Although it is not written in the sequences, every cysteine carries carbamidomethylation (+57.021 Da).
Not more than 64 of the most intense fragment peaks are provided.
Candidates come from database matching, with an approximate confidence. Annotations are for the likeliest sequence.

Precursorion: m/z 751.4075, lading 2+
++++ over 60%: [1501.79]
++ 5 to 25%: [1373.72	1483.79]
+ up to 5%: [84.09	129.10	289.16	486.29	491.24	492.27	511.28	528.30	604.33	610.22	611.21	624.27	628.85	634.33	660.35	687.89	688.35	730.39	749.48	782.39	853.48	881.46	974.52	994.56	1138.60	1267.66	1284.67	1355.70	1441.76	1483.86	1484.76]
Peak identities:
mz,ion
491.24,y5+
604.33,y6+
974.52,y10+
528.30,b4+
1284.67,b12+
1355.70,b13+
511.28,b4-NH3+
782.39,b7-NH3+
881.46,b8-NH3+
994.56,b9-NH3+
1138.60,b11-NH3+
1267.66,b12-NH3+
634.33,b12-NH3++
Candidate sequences:
1) RTNRPSSVISGEAK	0.90
Theoretical neutral mass: 1500.8009 Da
Share of listed intensity explained: 14%
Cleavages seen: 5 of 13
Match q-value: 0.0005
From protein: Acetyl-coenzyme A carboxylase carboxyl transferase subunit beta (accD, A0ABD6QZ37)
Neutral mass: 1500.800 Da

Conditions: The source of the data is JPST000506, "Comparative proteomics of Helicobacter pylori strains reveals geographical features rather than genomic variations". The sample: organism: Helicobacter pylori. Proteolytic enzyme: trypsin.